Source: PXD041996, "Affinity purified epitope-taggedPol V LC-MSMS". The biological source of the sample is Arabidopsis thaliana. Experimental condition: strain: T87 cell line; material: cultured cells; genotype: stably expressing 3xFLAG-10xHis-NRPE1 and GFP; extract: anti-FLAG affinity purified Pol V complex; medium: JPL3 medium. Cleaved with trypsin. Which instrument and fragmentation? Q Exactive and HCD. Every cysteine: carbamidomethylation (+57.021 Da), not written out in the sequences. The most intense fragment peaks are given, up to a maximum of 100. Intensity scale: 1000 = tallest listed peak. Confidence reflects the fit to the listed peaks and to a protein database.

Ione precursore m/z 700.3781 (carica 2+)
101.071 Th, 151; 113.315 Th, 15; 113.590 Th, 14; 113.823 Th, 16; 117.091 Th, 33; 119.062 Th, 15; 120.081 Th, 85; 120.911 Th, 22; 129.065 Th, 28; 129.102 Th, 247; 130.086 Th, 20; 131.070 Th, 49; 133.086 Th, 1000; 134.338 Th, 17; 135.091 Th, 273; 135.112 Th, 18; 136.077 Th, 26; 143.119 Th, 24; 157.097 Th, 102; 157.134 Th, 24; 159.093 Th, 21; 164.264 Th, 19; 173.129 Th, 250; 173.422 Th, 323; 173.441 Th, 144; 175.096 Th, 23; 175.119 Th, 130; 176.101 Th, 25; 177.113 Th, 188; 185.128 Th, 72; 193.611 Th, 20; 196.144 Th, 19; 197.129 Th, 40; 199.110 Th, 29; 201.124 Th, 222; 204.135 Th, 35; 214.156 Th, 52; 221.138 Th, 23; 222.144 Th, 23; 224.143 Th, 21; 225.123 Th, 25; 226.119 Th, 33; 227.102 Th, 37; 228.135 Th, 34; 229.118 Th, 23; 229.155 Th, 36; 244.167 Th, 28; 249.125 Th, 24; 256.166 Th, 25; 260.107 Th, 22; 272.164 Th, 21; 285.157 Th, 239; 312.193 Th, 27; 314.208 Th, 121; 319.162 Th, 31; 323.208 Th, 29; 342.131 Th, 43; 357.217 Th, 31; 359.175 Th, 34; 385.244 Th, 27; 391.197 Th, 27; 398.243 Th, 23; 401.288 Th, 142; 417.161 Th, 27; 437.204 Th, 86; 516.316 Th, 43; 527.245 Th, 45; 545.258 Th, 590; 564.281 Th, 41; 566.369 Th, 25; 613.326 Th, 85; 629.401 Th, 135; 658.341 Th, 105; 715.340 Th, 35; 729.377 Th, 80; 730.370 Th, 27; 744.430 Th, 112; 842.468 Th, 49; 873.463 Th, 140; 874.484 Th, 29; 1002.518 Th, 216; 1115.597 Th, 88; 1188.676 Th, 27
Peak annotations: y1 (175.119) | y3 (401.288) | y4 (516.316) | y5 (629.401) | y6 (744.430) | y7 (873.463) | y8 (1002.518) | y9 (1115.597) | b2 (157.097) | b3 (285.157) | b4 (398.243) | y10-H2O++ (613.326) | a2 (129.102) | Q immonium (101.071)
Interpretation: GVQIEEDLDLLR (secure)
PTMs: none; Chemical formula: C60H102N16O22; Precursor mass error: +4.4 ppm; Matched intensity: 27%; Backbone bonds with an ion: 9 of 11; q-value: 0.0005; Observed mass: 1398.742 Da; Termini: one end was not made by the enzyme; Order taken from the database: G1-V2